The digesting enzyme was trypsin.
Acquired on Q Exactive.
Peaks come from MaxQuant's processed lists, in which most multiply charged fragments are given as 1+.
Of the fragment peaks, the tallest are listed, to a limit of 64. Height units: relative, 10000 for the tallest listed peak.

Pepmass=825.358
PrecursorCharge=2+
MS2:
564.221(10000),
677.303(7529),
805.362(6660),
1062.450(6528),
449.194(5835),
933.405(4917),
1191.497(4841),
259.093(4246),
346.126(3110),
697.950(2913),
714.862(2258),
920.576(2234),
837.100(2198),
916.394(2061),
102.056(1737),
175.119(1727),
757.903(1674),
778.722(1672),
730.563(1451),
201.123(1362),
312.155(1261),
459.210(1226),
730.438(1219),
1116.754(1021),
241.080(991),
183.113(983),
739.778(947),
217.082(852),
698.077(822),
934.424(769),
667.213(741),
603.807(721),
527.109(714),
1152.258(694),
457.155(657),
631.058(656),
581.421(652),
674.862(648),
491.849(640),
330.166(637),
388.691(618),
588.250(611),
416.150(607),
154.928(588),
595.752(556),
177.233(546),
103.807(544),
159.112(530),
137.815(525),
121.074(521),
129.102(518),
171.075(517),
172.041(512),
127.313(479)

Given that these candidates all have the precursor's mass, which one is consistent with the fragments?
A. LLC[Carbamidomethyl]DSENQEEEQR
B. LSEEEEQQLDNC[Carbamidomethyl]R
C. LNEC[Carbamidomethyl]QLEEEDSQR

It is B, LSEEEEQQLDNC[Carbamidomethyl]R.

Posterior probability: 99%
Ion assignments:
ion	m/z
y4	564.22
y5	677.30
y6	805.36
y8	1062.45
y3	449.19
y7	933.41
y9	1191.50
internal EE	259.09
internal SEE	346.13
y7-NH3	916.39
imm(E)	102.06
y1	175.12
b2	201.12
b3-H2O	312.16
b4	459.21
internal EE-H2O	241.08
b2-H2O	183.11
internal SE	217.08
b3	330.17
b5	588.25